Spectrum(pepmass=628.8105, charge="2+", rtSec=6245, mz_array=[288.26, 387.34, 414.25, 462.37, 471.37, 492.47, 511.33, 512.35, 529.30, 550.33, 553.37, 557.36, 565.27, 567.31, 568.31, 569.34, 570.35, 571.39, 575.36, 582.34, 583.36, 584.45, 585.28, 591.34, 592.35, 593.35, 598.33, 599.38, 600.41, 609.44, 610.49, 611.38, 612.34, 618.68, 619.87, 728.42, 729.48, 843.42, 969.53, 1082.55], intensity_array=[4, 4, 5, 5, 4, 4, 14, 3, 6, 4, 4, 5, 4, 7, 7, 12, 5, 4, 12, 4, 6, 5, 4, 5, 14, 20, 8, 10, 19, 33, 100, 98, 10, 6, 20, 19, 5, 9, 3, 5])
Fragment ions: 619.87 precursor-18^2, 728.42 y6, 511.33 b5-18, 843.42 y7, 598.33 a6, 529.30 b5, 1082.55 b10, 729.48 y6 M+1, 414.25 b4, 288.26 y2, 387.34 y3, 969.53 b9
First choice: [Formyl]-LNGTDPEDVIR
Reliability: 90%
Molecular formula: C52H85N15O21
Intensity explained: 20%
Backbone bonds with an ion: 5 of 10

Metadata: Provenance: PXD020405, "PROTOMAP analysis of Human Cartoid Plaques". The sample under study is from Homo sapiens. The sample: material: carotid atherosclerotic plaque tissue; clinical group: carotid atherosclerosis; method: SDS-PAGE in-gel tryptic digest, label-free LC-MS/MS; fraction: gel band 22. The protease here was trypsin. The technique used to fragment the peptides was CID. Fragment m/z values are accurate only to about 0.5.